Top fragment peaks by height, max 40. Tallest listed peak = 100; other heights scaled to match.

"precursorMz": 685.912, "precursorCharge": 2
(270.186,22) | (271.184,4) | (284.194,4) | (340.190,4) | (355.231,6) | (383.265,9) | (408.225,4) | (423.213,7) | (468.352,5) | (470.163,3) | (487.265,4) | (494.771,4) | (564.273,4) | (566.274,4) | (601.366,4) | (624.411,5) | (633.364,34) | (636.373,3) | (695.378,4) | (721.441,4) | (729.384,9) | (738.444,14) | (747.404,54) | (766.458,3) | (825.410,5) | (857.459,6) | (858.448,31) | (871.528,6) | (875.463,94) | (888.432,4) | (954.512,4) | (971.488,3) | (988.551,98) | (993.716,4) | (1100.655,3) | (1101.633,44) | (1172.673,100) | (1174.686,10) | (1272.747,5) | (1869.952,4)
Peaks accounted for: 270.19 is b3, 340.19 is PLQ[Deamidated] internal, 383.27 is b4, 494.77 is y8++, 624.41 is b6, 633.36 is y5, 636.37 is y11++, 738.44 is b7, 747.40 is y6, 858.45 is y7-NH3, 875.46 is y7, 988.55 is y8, 1101.63 is y9, 1172.67 is y10
Interpretation: VVAIIQNPLQ[Deamidated]FK
Match confidence: 90%
Other candidates: none close
Modifications: deamidation on Q10; Formula: C65H107N15O17; Theoretical neutral mass: 1369.7969 Da; Intensity explained: 81%; Backbone bonds with an ion: 7 of 11; Observed mass: 1369.809 Da

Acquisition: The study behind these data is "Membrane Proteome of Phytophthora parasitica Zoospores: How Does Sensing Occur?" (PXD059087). Origin (species): Phytophthora nicotianae. Recorded for this sample: material: zoospore flagella membrane fraction; time: zoospore stage; medium: V8 liquid medium, then 2% water agar for 7 days, zoospores released in water; extract: membrane-enriched (Mem-PER), SDS-PAGE gel band in-gel tryptic digest. Protein cleavage by trypsin. Data were collected on timsTOF Pro.